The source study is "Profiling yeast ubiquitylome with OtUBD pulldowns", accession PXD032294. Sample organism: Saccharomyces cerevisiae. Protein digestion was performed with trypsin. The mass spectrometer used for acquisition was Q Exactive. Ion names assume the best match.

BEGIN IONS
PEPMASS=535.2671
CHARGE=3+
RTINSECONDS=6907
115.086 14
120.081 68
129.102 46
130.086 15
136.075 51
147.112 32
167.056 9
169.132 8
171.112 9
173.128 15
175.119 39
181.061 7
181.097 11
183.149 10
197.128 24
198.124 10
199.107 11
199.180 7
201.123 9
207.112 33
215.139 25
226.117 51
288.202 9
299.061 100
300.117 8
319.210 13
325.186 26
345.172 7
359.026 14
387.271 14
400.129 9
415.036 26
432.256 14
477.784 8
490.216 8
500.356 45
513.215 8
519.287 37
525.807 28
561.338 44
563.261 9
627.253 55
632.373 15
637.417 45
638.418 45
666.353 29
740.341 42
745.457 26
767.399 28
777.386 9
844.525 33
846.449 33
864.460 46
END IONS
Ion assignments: 175.12: y1, 432.26: y4, 519.29: y5, 666.35: y6, 767.40: y7, 864.46: y8, 400.13: b3, 513.22: b4, 627.25: b5, 740.34: b6, 846.45: y8-H2O, 325.19: int. NIP, 120.08: imm. F
Match: M[+15.9949]HDLNIPTFSSIGR
Assignment confidence: 99%
Calculated mass: 1602.7824 Da; Precursor error: -1.8 ppm; Backbone bonds with an ion: 9 of 13; Organism: Saccharomyces cerevisiae; Observed mass: 1602.779 Da